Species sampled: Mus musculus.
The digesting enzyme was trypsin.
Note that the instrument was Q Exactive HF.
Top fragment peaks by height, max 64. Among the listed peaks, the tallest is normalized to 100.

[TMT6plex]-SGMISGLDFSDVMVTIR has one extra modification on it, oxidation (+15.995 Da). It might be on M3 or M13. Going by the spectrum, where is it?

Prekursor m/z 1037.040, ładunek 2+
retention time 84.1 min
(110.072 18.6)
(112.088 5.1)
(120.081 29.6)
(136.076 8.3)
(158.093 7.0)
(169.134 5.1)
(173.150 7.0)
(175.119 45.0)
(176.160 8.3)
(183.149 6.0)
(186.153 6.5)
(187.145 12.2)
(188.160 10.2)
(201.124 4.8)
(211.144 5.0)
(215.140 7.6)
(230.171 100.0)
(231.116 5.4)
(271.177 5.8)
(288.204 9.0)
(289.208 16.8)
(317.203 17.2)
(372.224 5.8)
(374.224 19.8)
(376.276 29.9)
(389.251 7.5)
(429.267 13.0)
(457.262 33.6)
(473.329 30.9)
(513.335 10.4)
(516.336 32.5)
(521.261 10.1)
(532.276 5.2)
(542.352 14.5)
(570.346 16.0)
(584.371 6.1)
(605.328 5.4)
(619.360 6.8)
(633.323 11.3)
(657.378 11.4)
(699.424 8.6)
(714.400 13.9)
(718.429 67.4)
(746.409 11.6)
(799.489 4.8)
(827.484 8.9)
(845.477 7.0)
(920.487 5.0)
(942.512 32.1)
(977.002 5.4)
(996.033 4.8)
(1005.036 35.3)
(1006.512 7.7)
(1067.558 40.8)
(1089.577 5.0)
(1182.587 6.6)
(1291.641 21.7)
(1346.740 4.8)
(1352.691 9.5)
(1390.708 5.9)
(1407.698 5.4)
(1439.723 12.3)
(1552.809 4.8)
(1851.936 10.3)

Result: site M3, [TMT6plex]-SGM[Oxidation]ISGLDFSDVMVTIR. y6+ at 718.429, y9+ at 1067.558 and y13+ at 1439.723 can be explained by M3 but not by M13.

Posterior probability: 0.99
Peak assignments:
112.09: R-NH3 immonium
120.08: F immonium
158.09: y1-NH3+
175.12: y1+
230.17: cleaved tag
271.18: y2-NH3+
288.20: y2+
289.21: a1+
317.20: b1+
372.22: y3-NH3+
374.22: b2+
389.25: y3+
457.26: b3-CH4SO+
521.26: b3+
570.35: b4-CH4SO+
619.36: y5+
657.38: b5-CH4SO+
714.40: b6-CH4SO+
718.43: y6+
827.48: b7-CH4SO+
920.49: y8+
942.51: b8-CH4SO+
1005.04: precursor-CH4SO++
1006.51: b8+
1067.56: y9+
1089.58: b9-CH4SO+
1182.59: y10+
1291.64: b11-CH4SO+
1352.69: y12+
1390.71: b12-CH4SO+
1439.72: y13+
1552.81: y14+